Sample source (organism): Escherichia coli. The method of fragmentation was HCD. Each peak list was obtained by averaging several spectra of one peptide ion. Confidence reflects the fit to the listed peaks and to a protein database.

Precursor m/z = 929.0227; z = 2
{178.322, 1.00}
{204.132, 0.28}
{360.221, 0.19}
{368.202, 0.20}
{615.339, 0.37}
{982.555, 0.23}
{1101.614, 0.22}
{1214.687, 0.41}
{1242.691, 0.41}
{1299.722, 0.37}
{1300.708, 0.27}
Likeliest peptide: PNRPIGSFLFLGPTGVGK
Confidence: 90%
Mods: none; Molecular formula: C87H137N23O22; Calculated mass: 1856.0309 Da; Intensity explained: 69%; Bonds covered: 6 of 17; Protein match: Chaperone protein ClpB (clpB, P63284); Protein positions: 594-611; Organism: Escherichia coli; Residues the ladder does not order: P1-R3, P4-L9, F10-L11, P13-T14, G15-V16, G17-K18
Identified fragments:
1242.691: b11
1214.687: a11
615.339: y7
1299.722: b12
204.132: y2
1300.708: b12 13C
982.555: b9
368.202: b3
360.221: y4